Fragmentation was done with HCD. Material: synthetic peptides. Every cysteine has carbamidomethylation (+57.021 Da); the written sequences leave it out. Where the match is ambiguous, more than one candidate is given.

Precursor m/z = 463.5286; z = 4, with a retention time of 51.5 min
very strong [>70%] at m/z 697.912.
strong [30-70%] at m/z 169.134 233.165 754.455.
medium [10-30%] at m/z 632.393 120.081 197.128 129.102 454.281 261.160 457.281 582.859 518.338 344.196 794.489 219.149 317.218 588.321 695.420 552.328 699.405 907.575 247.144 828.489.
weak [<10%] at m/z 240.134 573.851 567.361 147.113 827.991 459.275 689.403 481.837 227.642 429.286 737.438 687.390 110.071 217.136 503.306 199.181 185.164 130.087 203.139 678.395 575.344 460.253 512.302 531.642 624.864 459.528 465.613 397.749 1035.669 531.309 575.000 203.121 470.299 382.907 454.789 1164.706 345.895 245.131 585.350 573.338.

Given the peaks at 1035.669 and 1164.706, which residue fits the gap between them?
The gap amounts to 129.037; the matching residue is glutamate (E) at residue mass 129.043.

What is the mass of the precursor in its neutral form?
From (m/z − 1.00728) × 4 we get 1850.085 Da.

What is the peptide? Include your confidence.
PVFIMVEKLVQIHGLK [confident, 99%]

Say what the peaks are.
  110.071 imm. H
  120.081 imm. F
  129.102 y1-H2O
  130.087 y1-NH3
  147.113 y1
  169.134 a2
  197.128 b2
  217.136 internal-IM-CO
  219.149 internal-VF-CO
  227.642 y4 2+
  233.165 internal-FI-CO
  245.131 internal-IM
  247.144 internal-VF
  261.160 internal-FI
  317.218 y3
  344.196 b3
  345.895 y9 3+
  397.749 y7 2+
  429.286 a4
  454.281 y4
  457.281 b4
  459.275 parent-NH3 4+
  459.528 parent-NH3 4+ iso1
  465.613 y12 3+
  470.299 internal-VEKL
  503.306 y13 3+
  512.302 b13 3+
  518.338 y9 2+
  531.309 b14 3+
  531.642 b14 3+ iso1
  552.328 y14 3+
  567.361 y5
  573.851 y10-H2O 2+
  582.859 y10 2+
  585.350 y15 3+
  588.321 b5
  632.393 y11 2+
  678.395 y6-NH3
  687.390 b6
  689.403 y12-NH3 2+
  695.420 y6
  697.912 y12 2+
  754.455 y13 2+
  794.489 y7
  827.991 y14 2+
  828.489 y14 2+ iso1
  907.575 y8
  1035.669 y9
  1164.706 y10

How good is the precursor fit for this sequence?
Theoretical m/z 463.5286; mass error +0.1 ppm.